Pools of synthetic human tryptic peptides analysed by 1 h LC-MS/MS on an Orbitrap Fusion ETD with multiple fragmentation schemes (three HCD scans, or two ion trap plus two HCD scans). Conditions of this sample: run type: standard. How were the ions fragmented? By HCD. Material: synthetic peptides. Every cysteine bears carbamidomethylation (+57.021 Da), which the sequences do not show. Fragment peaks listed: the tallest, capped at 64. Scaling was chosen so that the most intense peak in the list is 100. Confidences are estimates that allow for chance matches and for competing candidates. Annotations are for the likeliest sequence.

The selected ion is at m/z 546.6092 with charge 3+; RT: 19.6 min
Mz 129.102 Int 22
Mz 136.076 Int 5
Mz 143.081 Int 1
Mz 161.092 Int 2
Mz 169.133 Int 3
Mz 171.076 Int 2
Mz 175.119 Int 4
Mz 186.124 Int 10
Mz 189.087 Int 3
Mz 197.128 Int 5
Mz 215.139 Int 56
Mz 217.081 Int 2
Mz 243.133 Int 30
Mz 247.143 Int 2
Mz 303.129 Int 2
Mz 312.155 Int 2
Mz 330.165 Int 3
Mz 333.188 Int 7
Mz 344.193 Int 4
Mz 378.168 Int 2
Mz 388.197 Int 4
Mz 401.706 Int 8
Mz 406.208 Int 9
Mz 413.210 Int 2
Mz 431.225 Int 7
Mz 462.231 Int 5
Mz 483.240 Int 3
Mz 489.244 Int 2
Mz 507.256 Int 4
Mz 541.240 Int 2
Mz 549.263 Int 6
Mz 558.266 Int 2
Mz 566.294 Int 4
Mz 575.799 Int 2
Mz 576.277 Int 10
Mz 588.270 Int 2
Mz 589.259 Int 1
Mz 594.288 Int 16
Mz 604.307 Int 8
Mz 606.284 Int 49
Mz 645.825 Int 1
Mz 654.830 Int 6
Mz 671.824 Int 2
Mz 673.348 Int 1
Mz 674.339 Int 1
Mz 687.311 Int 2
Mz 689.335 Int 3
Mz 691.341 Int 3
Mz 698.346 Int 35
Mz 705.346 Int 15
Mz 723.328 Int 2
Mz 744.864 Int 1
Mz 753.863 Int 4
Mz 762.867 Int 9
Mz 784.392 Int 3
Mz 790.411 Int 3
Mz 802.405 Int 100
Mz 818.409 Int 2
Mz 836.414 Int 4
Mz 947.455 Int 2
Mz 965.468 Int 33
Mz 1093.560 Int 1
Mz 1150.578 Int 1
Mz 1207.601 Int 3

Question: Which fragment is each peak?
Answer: 136.076 = imm. Y; 161.092 = int ST-CO; 169.133 = int PV-CO; 171.076 = int ST-H2O; 175.119 = y1; 186.124 = int GK; 189.087 = int ST; 197.128 = int PV; 215.139 = a2; 217.081 = int ES; 243.133 = b2; 303.129 = int STGG; 312.155 = b3-H2O; 330.165 = b3; 333.188 = y3; 344.193 = int TGGK; 401.706 = y8^2; 406.208 = int GGKY; 462.231 = y4; 483.240 = y9^2; 549.263 = y5; 575.799 = y11^2; 588.270 = y6-H2O; 589.259 = y6-NH3; 604.307 = y12^2; 606.284 = y6; 645.825 = y13-H2O^2; 654.830 = y13^2; 673.348 = b7; 689.335 = y14-H2O^2; 698.346 = y14^2; 705.346 = y7; 753.863 = y15-H2O^2; 762.867 = y15^2; 784.392 = y8-H2O; 802.405 = y8; 818.409 = b8-H2O; 836.414 = b8; 947.455 = y9-H2O; 965.468 = y9; 1093.560 = y10; 1150.578 = y11; 1207.601 = y12

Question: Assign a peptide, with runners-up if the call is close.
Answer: LESTGGKYPVGSESAR, probability 99%

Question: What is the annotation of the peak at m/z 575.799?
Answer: m/z: 575.799 | Ion: y11^2 | Description: the last 11 residues (GKYPVGSESAR), charge 2+

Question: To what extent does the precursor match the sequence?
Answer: By calculation the m/z is 546.6092, which means an error of +0.1 ppm.

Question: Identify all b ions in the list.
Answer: b2, b3, b7 and b8.